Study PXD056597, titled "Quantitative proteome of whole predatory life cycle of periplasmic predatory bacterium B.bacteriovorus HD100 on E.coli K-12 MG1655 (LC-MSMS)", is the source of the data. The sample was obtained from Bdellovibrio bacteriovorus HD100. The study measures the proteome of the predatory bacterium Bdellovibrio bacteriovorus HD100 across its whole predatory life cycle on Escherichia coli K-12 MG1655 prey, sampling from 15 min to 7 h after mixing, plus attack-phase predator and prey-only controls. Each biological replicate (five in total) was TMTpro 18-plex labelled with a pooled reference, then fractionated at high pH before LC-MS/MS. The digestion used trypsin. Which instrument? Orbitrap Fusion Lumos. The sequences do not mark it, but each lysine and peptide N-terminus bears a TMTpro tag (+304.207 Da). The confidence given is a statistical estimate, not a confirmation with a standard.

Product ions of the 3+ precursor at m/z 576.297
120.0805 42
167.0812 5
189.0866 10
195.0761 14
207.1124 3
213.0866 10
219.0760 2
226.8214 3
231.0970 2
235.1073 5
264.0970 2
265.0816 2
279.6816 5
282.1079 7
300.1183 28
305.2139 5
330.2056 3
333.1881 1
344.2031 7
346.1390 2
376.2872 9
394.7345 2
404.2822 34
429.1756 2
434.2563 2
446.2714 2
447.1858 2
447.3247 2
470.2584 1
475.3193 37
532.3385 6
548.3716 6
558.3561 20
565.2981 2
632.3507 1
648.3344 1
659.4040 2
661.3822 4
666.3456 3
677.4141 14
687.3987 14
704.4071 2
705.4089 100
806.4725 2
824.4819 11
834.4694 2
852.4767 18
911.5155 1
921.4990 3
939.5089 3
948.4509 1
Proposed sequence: EMTIDNSWIASR
Posterior probability: 0.90
Next best: none
Modified residues: only the fixed ones; Monoisotopic mass: 1725.8681 Da; Share of listed intensity explained: 4%; Organism: Bdellovibrio bacteriovorus; Residues whose order the peaks leave open: D5-S7, A10-R12
Matched peaks:
intact tag 305.2139
y3 333.1881
b1 434.2563
y4 446.2714
b2 565.2981
y5 632.3507
b3-H2O 648.3344
b3 666.3456
y8 948.4509